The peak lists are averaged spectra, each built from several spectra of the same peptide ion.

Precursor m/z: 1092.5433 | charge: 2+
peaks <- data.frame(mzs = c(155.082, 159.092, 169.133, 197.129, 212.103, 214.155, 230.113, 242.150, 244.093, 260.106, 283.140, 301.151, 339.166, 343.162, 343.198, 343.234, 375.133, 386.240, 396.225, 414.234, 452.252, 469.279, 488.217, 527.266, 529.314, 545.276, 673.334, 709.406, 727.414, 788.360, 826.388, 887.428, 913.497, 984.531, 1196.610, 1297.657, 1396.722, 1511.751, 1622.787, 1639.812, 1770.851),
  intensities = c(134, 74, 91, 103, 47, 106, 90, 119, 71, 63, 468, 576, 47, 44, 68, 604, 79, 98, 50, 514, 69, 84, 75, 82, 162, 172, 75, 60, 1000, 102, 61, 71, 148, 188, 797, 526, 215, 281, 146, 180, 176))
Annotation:
| m/z | ion |
|---|---|
| 727.414 | y6 |
| 1196.610 | y10 |
| 343.234 | y3 |
| 301.151 | b3 |
| 1297.657 | y11 |
| 414.234 | b4 |
| 283.140 | b3-18 |
| 1511.751 | y13 |
| 1396.722 | y12 |
| 984.531 | y8 |
| 1639.812 | y14 |
| 1770.851 | y15 |
| 545.276 | b5 |
| 529.314 | y4 |
| 913.497 | y7 |
| 1622.787 | y14-17 |
| 155.082 | b2-18 |
| 242.150 | internal-QL |
| 214.155 | internal-QL-28 |
| 197.129 | internal-PV |
| 788.360 | b7 |
| 386.240 | a4 |
| 169.133 | internal-PV-28 |
| 230.113 | internal-TQ |
| 527.266 | b5-18 |
| 375.133 | internal-MQD |
| 488.217 | internal-LMQD |
| 673.334 | b6 |
| 159.092 | W immonium |
| 887.428 | b8 |
| 244.093 | internal-QD |
| 343.198 | internal-TQL |
| 260.106 | internal-MQ |
| 709.406 | y6-18 |
| 396.225 | b4-18 |
| 212.103 | internal-TQ-18 |
| 343.162 | internal-QDV |
Proposed peptides:
1. ATQLMQDVTPDAWPTWPVK [0.99]
Explained intensity: 97%; Bond coverage: 12 of 18; Taxon: Escherichia coli

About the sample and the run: Sampled organism(s): Escherichia coli. The fragmentation method was HCD.